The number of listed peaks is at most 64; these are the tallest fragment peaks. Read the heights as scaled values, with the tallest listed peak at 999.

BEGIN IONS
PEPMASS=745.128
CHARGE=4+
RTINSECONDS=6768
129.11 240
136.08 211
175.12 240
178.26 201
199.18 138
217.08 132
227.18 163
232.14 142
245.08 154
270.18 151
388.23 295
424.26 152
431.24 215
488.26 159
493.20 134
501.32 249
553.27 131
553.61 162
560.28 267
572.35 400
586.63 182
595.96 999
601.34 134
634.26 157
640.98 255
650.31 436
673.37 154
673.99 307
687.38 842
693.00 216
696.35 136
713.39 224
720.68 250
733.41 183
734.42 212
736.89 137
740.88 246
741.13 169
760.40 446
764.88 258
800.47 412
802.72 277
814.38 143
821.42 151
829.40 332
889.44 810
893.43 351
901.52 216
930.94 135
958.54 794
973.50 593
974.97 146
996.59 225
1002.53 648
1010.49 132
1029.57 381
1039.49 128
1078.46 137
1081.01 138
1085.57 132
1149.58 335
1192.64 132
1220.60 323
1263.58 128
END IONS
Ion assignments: {"b15(3+)": 595.96, "y7": 687.38, "y10": 958.54, "b16(3+)": 650.31, "y8": 800.47, "y6": 572.35, "y11": 1029.57, "b15(2+)": 893.43, "b14(2+)": 829.40, "b17(3+)": 673.99, "y4": 388.23, "b21(3+)": 802.72, "b13(2+)": 764.88, "y5": 501.32, "parent-NH3(4+)": 740.88, "y1": 175.12, "b18(3+)": 693.00, "y9": 901.52, "Imm-Y": 136.08, "parent-NH3(4+) isotope": 741.13, "b14(3+) isotope": 553.61, "b7": 821.42, "b16(2+)": 974.97, "b19-NH3(2+)": 1081.01, "b12(2+)": 696.35, "y12": 1192.64, "b17(2+)": 1010.49, "b14(3+)": 553.27}
First choice: RTEAVTYIADRDHEQYAGTLDALAAAR - 0.99
Share of listed intensity explained: 51% | Cleavages seen: 14 of 26 | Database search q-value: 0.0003 | Measured neutral mass: 2976.483 Da | Order not fixed by the main ion series: R1-Y7, I8-D12
Probable second peptide in the scan: IGVAM[Oxidation]IESLEAQGR, charge 2, m/z 745.39; its peaks: y2 232.14, b3 270.18, y4 431.24, b5 488.26, y5 560.28, b6 601.34, y6 673.37, y7 760.40, y8 889.44, y9 1002.53, y11 1220.60

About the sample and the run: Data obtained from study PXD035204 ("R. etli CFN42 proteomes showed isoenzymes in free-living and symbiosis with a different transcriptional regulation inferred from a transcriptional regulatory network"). The sample was obtained from Rhizobium etli CFN 42. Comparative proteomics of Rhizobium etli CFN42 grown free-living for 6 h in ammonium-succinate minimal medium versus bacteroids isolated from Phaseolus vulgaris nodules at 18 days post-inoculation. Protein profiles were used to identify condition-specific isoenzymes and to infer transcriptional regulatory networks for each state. The sample: strain: CFN42; material: bacteroids from root nodules; setting: symbiosis with Phaseolus vulgaris; time: 18 days post-inoculation. Proteolysis was carried out with trypsin. The peptide ions were fragmented by HCD; the mass spectrometer was LTQ.